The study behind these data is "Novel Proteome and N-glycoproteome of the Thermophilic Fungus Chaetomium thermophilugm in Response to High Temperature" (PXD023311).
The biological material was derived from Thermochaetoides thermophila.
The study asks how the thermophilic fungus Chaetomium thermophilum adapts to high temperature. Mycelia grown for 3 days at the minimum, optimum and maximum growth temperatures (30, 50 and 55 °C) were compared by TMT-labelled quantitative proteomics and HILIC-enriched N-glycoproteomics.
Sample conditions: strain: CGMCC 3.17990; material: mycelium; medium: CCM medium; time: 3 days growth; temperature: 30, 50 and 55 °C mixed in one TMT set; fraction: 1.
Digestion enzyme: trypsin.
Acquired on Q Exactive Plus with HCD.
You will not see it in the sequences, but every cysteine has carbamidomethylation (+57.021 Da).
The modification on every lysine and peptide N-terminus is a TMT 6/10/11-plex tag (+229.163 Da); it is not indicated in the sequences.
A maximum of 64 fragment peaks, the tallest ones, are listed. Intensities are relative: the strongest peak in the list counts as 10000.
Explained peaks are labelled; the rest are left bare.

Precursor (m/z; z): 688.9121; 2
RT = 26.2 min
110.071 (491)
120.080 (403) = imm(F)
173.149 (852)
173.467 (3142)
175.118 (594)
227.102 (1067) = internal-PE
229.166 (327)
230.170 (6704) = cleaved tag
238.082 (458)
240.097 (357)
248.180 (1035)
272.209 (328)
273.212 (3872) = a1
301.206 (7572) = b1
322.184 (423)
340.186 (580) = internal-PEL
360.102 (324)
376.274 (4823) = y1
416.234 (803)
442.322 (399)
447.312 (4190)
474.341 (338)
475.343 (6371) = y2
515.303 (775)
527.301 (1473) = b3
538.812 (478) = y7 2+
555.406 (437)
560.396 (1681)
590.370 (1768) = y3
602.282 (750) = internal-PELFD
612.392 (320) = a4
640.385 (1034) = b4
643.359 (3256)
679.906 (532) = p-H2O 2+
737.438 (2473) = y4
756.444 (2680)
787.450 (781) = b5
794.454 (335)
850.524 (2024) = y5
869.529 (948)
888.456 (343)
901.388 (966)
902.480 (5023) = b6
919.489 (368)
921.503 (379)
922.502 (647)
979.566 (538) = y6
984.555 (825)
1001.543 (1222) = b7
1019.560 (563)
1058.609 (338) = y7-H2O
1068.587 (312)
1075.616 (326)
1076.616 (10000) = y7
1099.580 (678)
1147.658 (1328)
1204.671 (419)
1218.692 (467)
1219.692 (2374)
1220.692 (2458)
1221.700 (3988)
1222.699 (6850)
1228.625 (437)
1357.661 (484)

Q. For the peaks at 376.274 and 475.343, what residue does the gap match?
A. With a residue mass of 99.068, valine (V) matches the gap of 99.069.

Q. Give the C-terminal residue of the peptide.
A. K, that is, lysine.

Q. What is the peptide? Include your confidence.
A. APELFDVK
Probability correct: 99%

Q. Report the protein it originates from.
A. non-specific serine/threonine protein kinase (CTHT_0053150, G0SDV7, Chaetomium thermophilum), residues 289 to 296.

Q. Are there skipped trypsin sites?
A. It has none.

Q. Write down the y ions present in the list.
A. y1, y2, y3, y4, y5, y6 and y7.